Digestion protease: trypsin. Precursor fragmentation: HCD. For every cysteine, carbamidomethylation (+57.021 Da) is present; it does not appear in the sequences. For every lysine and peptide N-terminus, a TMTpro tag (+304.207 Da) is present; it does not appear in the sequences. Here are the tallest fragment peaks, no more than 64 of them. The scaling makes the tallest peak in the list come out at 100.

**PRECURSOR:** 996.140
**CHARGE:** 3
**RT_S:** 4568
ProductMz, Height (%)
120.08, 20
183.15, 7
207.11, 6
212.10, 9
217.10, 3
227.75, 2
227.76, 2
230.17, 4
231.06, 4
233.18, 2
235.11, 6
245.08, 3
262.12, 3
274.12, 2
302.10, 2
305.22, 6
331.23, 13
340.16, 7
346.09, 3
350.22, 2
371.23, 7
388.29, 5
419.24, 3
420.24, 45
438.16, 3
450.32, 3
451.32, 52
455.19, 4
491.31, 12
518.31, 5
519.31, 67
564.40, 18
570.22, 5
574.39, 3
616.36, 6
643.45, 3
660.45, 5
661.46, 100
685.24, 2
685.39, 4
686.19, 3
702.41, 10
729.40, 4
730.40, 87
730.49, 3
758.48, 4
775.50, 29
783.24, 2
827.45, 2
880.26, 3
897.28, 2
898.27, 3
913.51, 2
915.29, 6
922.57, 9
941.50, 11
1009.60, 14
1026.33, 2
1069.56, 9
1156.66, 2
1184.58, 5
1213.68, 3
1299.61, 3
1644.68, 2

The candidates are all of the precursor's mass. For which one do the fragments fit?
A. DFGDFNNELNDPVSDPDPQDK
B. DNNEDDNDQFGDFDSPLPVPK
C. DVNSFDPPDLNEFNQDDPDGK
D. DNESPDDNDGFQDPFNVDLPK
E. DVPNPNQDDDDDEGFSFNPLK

The peptide is DVPNPNQDDDDDEGFSFNPLK (E). b and y ions matched to peaks: 2 for A, 2 for B, 3 for C, 4 for D and 19 for E.

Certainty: 0.99
Peaks accounted for:
Imm-F: 120.08
int FS-CO: 207.11
int PN: 212.10
int FS-H2O: 217.10
int DD: 231.06
int FS: 235.11
int DE: 245.08
int FN: 262.12
int DEG: 302.10
tag ion: 305.22
y3++: 331.23
int PNQ: 340.16
int DDD: 346.09
b1: 420.24
y1: 451.32
int PNQD: 455.19
a2: 491.31
b2: 519.31
y2: 564.40
int PNQDD: 570.22
b3: 616.36
y3-H2O: 643.45
y3: 661.46
int PNQDDD: 685.24
a4: 702.41
b4: 730.40
y4-NH3: 758.48
y4: 775.50
b5: 827.45
a6: 913.51
y5: 922.57
b6: 941.50
y6: 1009.60
b7: 1069.56
y7: 1156.66
b8: 1184.58
y8: 1213.68
b9: 1299.61
b12: 1644.68